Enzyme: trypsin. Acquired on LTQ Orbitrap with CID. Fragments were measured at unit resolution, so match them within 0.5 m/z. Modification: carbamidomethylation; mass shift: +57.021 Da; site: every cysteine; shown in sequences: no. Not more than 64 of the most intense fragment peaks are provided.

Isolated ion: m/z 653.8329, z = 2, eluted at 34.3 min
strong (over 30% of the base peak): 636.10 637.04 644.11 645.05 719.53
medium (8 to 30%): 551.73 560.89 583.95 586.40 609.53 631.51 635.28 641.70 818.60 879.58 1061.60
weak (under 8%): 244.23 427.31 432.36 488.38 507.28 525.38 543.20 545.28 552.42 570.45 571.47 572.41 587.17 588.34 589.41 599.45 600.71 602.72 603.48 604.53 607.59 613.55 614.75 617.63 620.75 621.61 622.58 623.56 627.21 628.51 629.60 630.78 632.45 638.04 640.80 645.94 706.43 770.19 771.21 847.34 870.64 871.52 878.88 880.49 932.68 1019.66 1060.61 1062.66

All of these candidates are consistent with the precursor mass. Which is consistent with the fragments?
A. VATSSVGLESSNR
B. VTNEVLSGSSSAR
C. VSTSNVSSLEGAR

Answer: C, VSTSNVSSLEGAR. b and y ions that find a matching peak: 3 for A, 5 for B and 11 for C.

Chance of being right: 99%
Ions assigned:
719.53: y7
1061.60: b11
818.60: y8
560.89: y11++
588.34: b6
571.47: b6-NH3
1062.66: b11 isotope
932.68: y9
545.28: y5
432.36: y4
570.45: b6-H2O
1019.66: y10